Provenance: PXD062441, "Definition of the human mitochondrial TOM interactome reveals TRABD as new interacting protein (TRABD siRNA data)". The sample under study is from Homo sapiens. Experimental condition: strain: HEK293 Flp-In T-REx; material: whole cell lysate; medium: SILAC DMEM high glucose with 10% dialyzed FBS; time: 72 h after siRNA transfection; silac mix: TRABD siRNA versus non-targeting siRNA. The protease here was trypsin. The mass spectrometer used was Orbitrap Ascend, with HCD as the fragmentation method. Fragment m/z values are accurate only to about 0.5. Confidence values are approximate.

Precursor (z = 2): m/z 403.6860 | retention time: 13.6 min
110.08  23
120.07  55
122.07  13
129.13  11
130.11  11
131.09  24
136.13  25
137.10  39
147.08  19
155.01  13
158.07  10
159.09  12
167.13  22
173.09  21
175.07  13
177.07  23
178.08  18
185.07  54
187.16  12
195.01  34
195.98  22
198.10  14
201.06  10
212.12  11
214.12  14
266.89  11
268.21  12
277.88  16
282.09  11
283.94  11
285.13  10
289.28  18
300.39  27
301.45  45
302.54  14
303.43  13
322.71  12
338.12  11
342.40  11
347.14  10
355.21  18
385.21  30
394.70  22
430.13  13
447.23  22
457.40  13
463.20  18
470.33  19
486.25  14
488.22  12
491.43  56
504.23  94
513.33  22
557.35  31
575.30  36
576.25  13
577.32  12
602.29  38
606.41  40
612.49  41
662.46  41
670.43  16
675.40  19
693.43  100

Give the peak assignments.
* 185.07 = y_1
* 447.23 = y_3
* 504.23 = y_4
* 575.30 = y_5
* 662.46 = y_6
* 167.13 = y_1-H2O
* 486.25 = y_4-H2O
* 214.12 = b_3-H2O
* 394.70 = precursor-H2O 2+
* 120.07 = imm. F
* 576.25 = y_5 13C

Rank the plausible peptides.
1) GSSAGFDR(+10): 99%

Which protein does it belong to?
Proteasome subunit alpha type-6 (PSMA6, P60900), residues 4 to 11.

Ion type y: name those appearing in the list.
y1, y3, y4, y5 and y6.